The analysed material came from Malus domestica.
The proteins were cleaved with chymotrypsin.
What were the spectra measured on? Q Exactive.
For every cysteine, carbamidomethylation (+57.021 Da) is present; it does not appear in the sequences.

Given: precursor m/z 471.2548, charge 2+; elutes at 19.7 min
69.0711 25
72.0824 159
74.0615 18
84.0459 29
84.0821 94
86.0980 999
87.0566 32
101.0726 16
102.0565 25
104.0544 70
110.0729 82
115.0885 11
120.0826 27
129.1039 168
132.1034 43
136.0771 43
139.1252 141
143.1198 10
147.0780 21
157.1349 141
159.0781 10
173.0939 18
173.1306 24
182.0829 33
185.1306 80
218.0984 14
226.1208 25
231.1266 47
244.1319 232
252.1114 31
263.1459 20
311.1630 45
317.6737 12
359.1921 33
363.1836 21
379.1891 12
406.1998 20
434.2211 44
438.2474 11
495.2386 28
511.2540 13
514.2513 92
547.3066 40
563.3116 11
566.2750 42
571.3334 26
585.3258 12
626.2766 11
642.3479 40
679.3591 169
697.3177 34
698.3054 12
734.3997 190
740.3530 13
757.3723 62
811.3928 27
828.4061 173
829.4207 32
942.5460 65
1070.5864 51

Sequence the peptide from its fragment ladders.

The neutral mass of the precursor (m/z 471.2548, 2+) is 940.495 Da.

y series read C-terminus first; origin at water plus a proton (19.018):
y1 132.1034: +113.0856 = L/I
y2 263.1459: +131.0425 = M
y4 514.2513: +251.1054 = a gap that could be H + N
y5 642.3479: +128.0966 = K
y6 757.3723: +115.0244 = D
y7 828.4061: +71.0338 = A
From: last y ion; to: whole peptide (MH+); difference: 113.10 = L/I

b ions in order from the N-terminus, measured from a proton (1.007):
b2 185.1306: +184.1233 = a gap that could be A + L/I
b ion 679.3591: +494.2285 = a gap of unknown composition
Last b ion to MH+ minus water: 244.13 = a gap that could be F + P, or L/I + M

Sequence with mass gaps: LADK{251.1054}ML. Mass does not tell L from I, so L stands for either.

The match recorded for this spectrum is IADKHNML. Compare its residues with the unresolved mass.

HN weighs 251.102, for the gap of 251.1054.
Total: 940.480 Da calculated, 940.495 Da from the precursor.

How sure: high, 99%
Assigned peaks:
y1: 132.1034
y2: 263.1459
y4: 514.2513
y5: 642.3479
y6: 757.3723
y6²⁺: 379.1891
y7: 828.4061
b2: 185.1306
b6: 679.3591
y6-NH3: 740.3530
y7-NH3: 811.3928
y7-NH3²⁺: 406.1998
b5-H2O: 547.3066
a2: 157.1349
int DK: 244.1319
int HN: 252.1114
int DKHN: 495.2386
int KHNM: 511.2540
imm(K-NH3): 84.0821
imm(L/I): 86.0980
imm(N): 87.0566
imm(M): 104.0544
imm(H): 110.0729